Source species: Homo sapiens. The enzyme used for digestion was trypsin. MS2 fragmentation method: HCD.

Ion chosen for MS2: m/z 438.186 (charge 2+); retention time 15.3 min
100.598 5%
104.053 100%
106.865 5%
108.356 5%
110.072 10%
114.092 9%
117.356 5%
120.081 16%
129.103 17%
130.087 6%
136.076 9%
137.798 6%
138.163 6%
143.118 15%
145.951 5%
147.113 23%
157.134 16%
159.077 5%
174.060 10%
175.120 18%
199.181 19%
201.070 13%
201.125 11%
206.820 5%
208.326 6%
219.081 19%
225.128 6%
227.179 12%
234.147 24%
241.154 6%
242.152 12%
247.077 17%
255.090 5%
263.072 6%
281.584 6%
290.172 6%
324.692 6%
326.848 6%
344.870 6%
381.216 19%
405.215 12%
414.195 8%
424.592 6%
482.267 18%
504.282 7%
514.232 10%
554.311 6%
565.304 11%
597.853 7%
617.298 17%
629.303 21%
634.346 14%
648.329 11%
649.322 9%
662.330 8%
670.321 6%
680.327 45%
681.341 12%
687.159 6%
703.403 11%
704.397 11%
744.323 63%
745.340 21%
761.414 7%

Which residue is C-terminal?
Lysine [K].

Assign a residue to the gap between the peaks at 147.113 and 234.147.
They sit 87.034 apart, and that matches serine (S) (residue mass 87.032).

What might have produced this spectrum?
MDM[+15.9949]TFSK - secure, 99%

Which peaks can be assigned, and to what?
{"y_1": 147.113, "y_2": 234.147, "y_3": 381.216, "y_4": 482.267, "y_5": 629.303, "y_6": 744.323, "b_2": 247.077, "y_1-H2O": 129.103, "y_1-NH3": 130.087, "y_5-CH4SO": 565.304, "y_6-CH4SO": 680.327, "a_2": 219.081, "immonium M": 104.053, "immonium F": 120.081}

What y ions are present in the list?
y1, y2, y3, y4, y5 and y6.